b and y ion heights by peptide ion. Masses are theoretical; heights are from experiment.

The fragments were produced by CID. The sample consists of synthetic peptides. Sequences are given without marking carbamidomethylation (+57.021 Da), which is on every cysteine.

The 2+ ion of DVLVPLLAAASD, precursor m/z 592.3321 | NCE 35
(215.103, 10) (b2)
(221.077, 11) (y2)
(292.114, 4) (y3)
(328.187, 32) (b3)
(363.151, 10) (y4)
(427.255, 58) (b4)
(434.188, 24) (y5)
(524.308, 18) (b5)
(547.272, 44) (y6)
(637.392, 7) (b6)
(660.356, 5) (y7)
(750.476, 39) (b7)
(757.409, 100) (y8)
(821.513, 25) (b8)
(856.477, 7) (y9)
(892.550, 9) (b9)
(963.587, 17) (b10)
(969.562, 11) (y10)
(1050.619, 9) (b11)
(1068.630, 2) (y11)

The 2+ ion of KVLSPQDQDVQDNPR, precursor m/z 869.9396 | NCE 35
(272.172, 6) (y2)
(341.255, 9) (b3)
(386.215, 43) (y3)
(422.201, 1) (y7^2+)
(428.287, 13) (b4)
(486.231, 1) (y8^2+)
(501.242, 10) (y4)
(506.259, 1) (b9^2+)
(525.340, 1) (b5)
(555.793, 1) (b10^2+)
(629.300, 21) (y5)
(653.398, 4) (b6)
(656.300, 58) (y11^2+)
(677.336, 1) (b12^2+)
(699.816, 16) (y12^2+)
(728.369, 53) (y6)
(734.357, 1) (b13^2+)
(756.358, 8) (y13^2+)
(768.425, 57) (b7)
(843.396, 18) (y7)
(896.484, 3) (b8)
(971.454, 63) (y8)
(1011.511, 32) (b9)
(1086.481, 18) (y9)
(1110.579, 10) (b10)
(1214.540, 3) (y10)
(1238.638, 4) (b11)
(1311.592, 100) (y11)
(1353.664, 45) (b12)
(1398.624, 36) (y12)
(1467.707, 7) (b13)
(1511.708, 16) (y13)
(1610.777, 2) (y14)

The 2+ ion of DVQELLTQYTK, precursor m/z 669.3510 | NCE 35
(215.103, 4) (b2)
(248.160, 9) (y2)
(343.161, 10) (b3)
(377.211, 1) (y6^2+)
(411.224, 45) (y3)
(433.753, 1) (y7^2+)
(472.204, 23) (b4)
(498.274, 1) (y8^2+)
(539.282, 39) (y4)
(562.303, 71) (y9^2+)
(585.288, 52) (b5)
(611.838, 1) (y10^2+)
(640.330, 100) (y5)
(698.372, 68) (b6)
(753.414, 70) (y6)
(799.420, 35) (b7)
(866.498, 28) (y7)
(927.478, 20) (b8)
(995.541, 30) (y8)
(1090.542, 18) (b9)
(1123.599, 9) (y9)
(1191.589, 22) (b10)

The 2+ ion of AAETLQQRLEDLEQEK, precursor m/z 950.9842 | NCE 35
(272.124, 1) (b3)
(276.155, 1) (y2)
(373.172, 3) (b4)
(404.214, 4) (y3)
(486.256, 3) (b5)
(502.251, 3) (y8^2+)
(506.283, 3) (b9^2+)
(533.257, 9) (y4)
(570.804, 3) (b10^2+)
(580.301, 3) (y9^2+)
(614.314, 4) (b6)
(628.318, 7) (b11^2+)
(644.331, 1) (y10^2+)
(646.341, 52) (y5)
(684.859, 3) (b12^2+)
(708.360, 3) (y11^2+)
(742.373, 6) (b7)
(749.381, 5) (b13^2+)
(761.368, 23) (y6)
(813.410, 6) (b14^2+)
(815.426, 30) (y13^2+)
(877.931, 13) (b15^2+)
(879.947, 9) (y14^2+)
(890.410, 10) (y7)
(898.474, 17) (b8)
(915.466, 12) (y15^2+)
(1003.494, 9) (y8)
(1011.558, 8) (b9)
(1140.601, 31) (b10)
(1159.595, 6) (y9)
(1255.628, 100) (b11)
(1287.654, 8) (y10)
(1368.712, 21) (b12)
(1415.713, 4) (y11)
(1497.754, 34) (b13)
(1528.797, 1) (y12)
(1625.813, 16) (b14)
(1629.844, 1) (y13)
(1754.856, 11) (b15)

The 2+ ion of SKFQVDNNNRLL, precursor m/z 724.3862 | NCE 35
(216.134, 4) (b2)
(245.186, 2) (y2)
(363.203, 11) (b3)
(372.212, 1) (y6^2+)
(401.287, 7) (y3)
(410.203, 1) (b7^2+)
(479.259, 2) (y8^2+)
(491.261, 4) (b4)
(515.330, 10) (y4)
(524.246, 1) (b9^2+)
(543.289, 3) (y9^2+)
(590.330, 15) (b5)
(602.297, 32) (b10^2+)
(616.823, 6) (y10^2+)
(629.373, 19) (y5)
(658.839, 100) (b11^2+)
(680.870, 11) (y11^2+)
(705.357, 34) (b6)
(743.416, 60) (y6)
(819.400, 4) (b7)
(858.443, 68) (y7)
(933.442, 3) (b8)
(957.511, 43) (y8)
(1047.485, 4) (b9)
(1085.570, 29) (y9)
(1203.587, 2) (b10)
(1232.638, 52) (y10)
(1316.671, 1) (b11)

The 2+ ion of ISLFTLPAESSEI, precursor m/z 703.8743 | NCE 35
(201.123, 1) (b2)
(261.145, 1) (y2)
(314.207, 1) (b3)
(348.177, 1) (y3)
(435.209, 1) (y4)
(461.276, 3) (b4)
(562.324, 8) (b5)
(564.251, 3) (y5)
(635.288, 5) (y6)
(675.408, 79) (b6)
(732.341, 100) (y7)
(772.460, 1) (b7)
(843.497, 3) (b8)
(845.425, 17) (y8)
(946.473, 10) (y9)
(972.540, 4) (b9)
(1059.572, 1) (b10)
(1093.541, 2) (y10)
(1146.604, 2) (b11)
(1206.625, 1) (y11)
(1275.647, 4) (b12)
(1293.657, 1) (y12)

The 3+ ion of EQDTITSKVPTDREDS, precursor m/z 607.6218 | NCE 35
(221.077, 1) (y2)
(258.108, 1) (b2)
(311.127, 1) (y5^2+)
(350.119, 1) (y3)
(373.135, 1) (b3)
(410.178, 53) (y7^2+)
(452.225, 7) (b8^2+)
(459.712, 3) (y8^2+)
(474.183, 2) (b4)
(501.759, 8) (b9^2+)
(506.221, 4) (y4)
(523.759, 7) (y9^2+)
(550.285, 1) (b10^2+)
(567.275, 10) (y10^2+)
(587.267, 2) (b5)
(600.809, 1) (b11^2+)
(617.799, 56) (y11^2+)
(621.247, 3) (y5)
(658.322, 1) (b12^2+)
(674.341, 15) (y12^2+)
(688.315, 1) (b6)
(722.295, 7) (y6)
(724.865, 8) (y13^2+)
(736.373, 1) (b13^2+)
(775.347, 1) (b7)
(782.378, 26) (y14^2+)
(800.894, 1) (b14^2+)
(819.348, 100) (y7)
(846.408, 1) (y15^2+)
(858.408, 2) (b15^2+)
(903.442, 6) (b8)
(918.416, 2) (y8)
(1002.510, 4) (b9)
(1046.511, 1) (y9)
(1099.563, 1) (b10)
(1133.543, 1) (y10)

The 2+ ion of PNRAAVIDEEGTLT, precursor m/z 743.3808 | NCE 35
(212.103, 1) (b2)
(233.150, 2) (y2)
(334.197, 1) (y3)
(368.204, 6) (b3)
(391.219, 2) (y4)
(419.233, 5) (b8^2+)
(439.241, 4) (b4)
(483.754, 5) (b9^2+)
(510.278, 9) (b5)
(520.261, 6) (y5)
(548.275, 10) (b10^2+)
(576.786, 10) (b11^2+)
(609.347, 31) (b6)
(627.310, 71) (b12^2+)
(649.304, 11) (y6)
(683.852, 100) (b13^2+)
(694.854, 5) (y13^2+)
(722.431, 37) (b7)
(764.331, 2) (y7)
(837.458, 42) (b8)
(877.415, 8) (y8)
(966.500, 15) (b9)
(976.483, 5) (y9)
(1047.520, 4) (y10)
(1095.543, 14) (b10)
(1118.558, 1) (y11)
(1152.564, 7) (b11)
(1253.612, 13) (b12)
(1274.659, 2) (y12)
(1366.696, 1) (b13)
(1388.702, 1) (y13)